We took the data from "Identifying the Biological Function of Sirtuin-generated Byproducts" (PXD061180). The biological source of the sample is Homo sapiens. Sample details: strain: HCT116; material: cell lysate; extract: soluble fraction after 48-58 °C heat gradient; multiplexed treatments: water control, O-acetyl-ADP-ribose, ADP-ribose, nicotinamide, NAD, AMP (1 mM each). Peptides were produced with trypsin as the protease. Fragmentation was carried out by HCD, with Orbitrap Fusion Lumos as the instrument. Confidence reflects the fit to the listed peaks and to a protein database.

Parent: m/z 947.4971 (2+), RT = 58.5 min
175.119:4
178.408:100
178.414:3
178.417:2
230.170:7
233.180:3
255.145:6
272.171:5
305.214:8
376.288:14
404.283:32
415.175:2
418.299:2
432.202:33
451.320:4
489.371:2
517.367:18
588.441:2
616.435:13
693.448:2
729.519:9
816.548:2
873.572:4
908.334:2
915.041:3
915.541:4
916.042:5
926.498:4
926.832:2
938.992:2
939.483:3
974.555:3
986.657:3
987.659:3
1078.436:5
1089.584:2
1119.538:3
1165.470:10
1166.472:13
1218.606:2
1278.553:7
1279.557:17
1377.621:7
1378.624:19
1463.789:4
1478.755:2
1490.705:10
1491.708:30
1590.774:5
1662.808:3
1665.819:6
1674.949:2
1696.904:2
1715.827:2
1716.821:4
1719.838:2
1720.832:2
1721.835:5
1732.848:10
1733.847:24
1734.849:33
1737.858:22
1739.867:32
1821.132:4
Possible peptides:
1. (+304.21)-VIVLSGLC(+57.02)SNDC(+57.02)PR (0.99)
PTMs: a TMTpro tag on the N-terminus, carbamidomethylation on C8 and carbamidomethylation on C12; Molecular formula: C73[13C]7H137N21[15N]2O25S2; Calculated mass: 1892.9773 Da; Precursor mass error: +1.2 ppm; Matched intensity: 36%; Order not fixed by the main ion series: C8-D11
Annotation: 175.119 = y1+ | 272.171 = y2+ | 432.202 = y3+ | 908.334 = y7+ | 1078.436 = y9+ | 1165.470 = y10+ | 1278.553 = y11+ | 1377.621 = y12+ | 1490.705 = y13+ | 404.283 = b1+ | 517.367 = b2+ | 616.435 = b3+ | 729.519 = b4+ | 816.548 = b5+ | 873.572 = b6+ | 986.657 = b7+ | 255.145 = y2-NH3+ | 415.175 = y3-NH3+ | 376.288 = a1+ | 489.371 = a2+ | 588.441 = a3+ | 305.214 = tag ion | 987.659 = b7+ isotope | 1166.472 = y10+ isotope